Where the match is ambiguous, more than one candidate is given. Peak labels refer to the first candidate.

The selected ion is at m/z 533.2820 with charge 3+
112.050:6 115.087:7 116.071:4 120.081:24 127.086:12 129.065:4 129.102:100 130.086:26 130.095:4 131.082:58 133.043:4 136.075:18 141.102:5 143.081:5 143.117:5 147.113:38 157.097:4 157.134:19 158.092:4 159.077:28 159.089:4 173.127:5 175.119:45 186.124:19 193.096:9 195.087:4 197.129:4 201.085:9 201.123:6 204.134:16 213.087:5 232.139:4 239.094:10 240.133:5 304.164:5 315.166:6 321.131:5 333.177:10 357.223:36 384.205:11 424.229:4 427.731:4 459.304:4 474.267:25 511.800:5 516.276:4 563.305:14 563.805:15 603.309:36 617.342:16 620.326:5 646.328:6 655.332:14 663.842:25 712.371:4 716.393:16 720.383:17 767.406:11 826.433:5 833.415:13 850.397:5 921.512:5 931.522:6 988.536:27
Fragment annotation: a2 = 131.082, y1-17 = 158.092, b2 = 159.077, y1 = 175.119, y2 = 304.164, internal ISN = 315.166, y4 = 474.267, y10^2 = 563.305, y10^2 iso1 = 563.805, y5 = 603.309, y11^2 = 620.326, y12-17^2 = 655.332, y12^2 = 663.842, y6 = 716.393, y13^2 = 720.383, y8 = 931.522, y9 = 988.536
Call: SAISNHGSKIEGLER, 99%
PTMs: none
Formula: C66H112N22O24
Calculated monoisotopic mass: 1596.8220 Da
Matched intensity: 39%
Bond coverage: 11 of 14
Species: Homo sapiens
Stretches of unproven order: S1-A2, S8-K9, G12-L13

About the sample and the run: Sample from Homo sapiens. Experimental condition: material: lung tissue; clinical group: lung squamous cell carcinoma tumor; method: label-free LC-MS/MS, Q Exactive, basic reversed-phase fractionation; fraction: bRPLC fraction 06. Enzyme used for proteolysis: trypsin. Fragmentation type: HCD.